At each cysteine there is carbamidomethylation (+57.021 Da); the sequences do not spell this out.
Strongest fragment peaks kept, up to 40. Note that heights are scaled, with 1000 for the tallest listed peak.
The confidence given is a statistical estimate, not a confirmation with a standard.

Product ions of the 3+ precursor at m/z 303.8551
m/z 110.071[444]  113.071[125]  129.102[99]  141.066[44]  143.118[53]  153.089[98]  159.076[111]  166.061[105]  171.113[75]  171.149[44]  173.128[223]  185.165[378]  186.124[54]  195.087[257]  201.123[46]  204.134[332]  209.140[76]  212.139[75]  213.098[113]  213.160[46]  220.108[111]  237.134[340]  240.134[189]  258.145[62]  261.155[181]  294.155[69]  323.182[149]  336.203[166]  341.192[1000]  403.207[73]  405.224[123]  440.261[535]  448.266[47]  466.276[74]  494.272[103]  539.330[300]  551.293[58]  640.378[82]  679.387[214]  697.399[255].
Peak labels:
m/z 110.071: Imm-H
m/z 129.102: y1-H2O+
m/z 141.066: internal-GT-H2O
m/z 143.118: internal-LG-CO
m/z 159.076: internal-GT
m/z 171.113: internal-LG
m/z 173.128: internal-TV-CO
m/z 185.165: a2+
m/z 186.124: y2-H2O+
m/z 195.087: internal-HG
m/z 201.123: internal-TV
m/z 204.134: y2+
m/z 209.140: internal-VH-CO
m/z 213.160: b2+
m/z 237.134: internal-VH
m/z 240.134: internal-GTV-H2O
m/z 258.145: internal-GTV
m/z 294.155: internal-VHG
m/z 323.182: y3-H2O+
m/z 336.203: internal-VVH
m/z 341.192: y3+
m/z 440.261: y4+
m/z 539.330: y5+
m/z 640.378: y6+
m/z 679.387: y7-H2O+
m/z 697.399: y7+
Potential peptides:
#1 VLGTVVHGK [0.99]
Modifications: none
Protein match: Mitochondrial carrier homolog 2 (MTCH2, Q9Y6C9)
Protein positions: 82-90
Species: Homo sapiens

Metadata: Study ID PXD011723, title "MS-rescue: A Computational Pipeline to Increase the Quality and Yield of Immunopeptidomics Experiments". The sample was sourced from Homo sapiens. Sample conditions: strain: Jurkat; material: cells; health: T-cell acute lymphoblastic leukemia; treatment: lysis with sodium deoxycholate; dose: 0.25% (w/v); extract: HLA class I immunoprecipitation (W6/32); fraction: pooled odd fractions. Sample preparation did not include digestion with a protease. Acquired on Orbitrap Fusion Lumos.